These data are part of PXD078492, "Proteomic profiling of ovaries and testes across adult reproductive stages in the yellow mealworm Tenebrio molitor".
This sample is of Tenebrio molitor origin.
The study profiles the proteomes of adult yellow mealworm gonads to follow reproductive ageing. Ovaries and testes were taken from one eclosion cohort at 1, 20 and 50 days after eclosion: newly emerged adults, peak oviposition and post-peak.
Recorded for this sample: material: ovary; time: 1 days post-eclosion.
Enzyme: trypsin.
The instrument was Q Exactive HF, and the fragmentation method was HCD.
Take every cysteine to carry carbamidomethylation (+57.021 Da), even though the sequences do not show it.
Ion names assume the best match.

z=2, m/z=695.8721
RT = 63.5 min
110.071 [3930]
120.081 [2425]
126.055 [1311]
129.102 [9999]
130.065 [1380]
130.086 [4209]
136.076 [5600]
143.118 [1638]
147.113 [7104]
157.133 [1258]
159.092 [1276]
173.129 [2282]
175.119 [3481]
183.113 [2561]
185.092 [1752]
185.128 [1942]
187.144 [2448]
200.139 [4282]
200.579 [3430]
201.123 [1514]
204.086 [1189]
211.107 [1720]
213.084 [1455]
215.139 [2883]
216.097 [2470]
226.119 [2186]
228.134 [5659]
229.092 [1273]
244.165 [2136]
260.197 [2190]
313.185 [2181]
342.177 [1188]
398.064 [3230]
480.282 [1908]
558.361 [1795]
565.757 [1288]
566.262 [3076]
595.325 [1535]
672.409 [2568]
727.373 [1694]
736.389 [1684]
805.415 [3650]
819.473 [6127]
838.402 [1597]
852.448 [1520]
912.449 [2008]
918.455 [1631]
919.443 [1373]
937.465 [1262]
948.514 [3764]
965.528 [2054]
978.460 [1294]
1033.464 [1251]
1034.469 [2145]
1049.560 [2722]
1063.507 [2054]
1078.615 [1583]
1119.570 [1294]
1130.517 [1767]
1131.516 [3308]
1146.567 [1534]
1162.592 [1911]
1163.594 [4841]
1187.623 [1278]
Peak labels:
147.113	y1 +K
260.197	y2 +I
558.361	y5 +GQI
672.409	y6 +N
819.473	y7 +F
948.514	y8 +E
1049.560	y9 +T
1163.594	y10 +N
228.134	b2 +LN
342.177	b3 +N
129.102	y1-H2O
130.086	y1-NH3
211.107	b2-NH3
200.139	a2
120.081	immonium F
First choice: LNNTEFNGQIIK
Reliability: almost certain, 99%
Mods: none; Explained intensity: 38%; Bonds covered: 8 of 11; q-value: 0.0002; Organism: Tenebrio molitor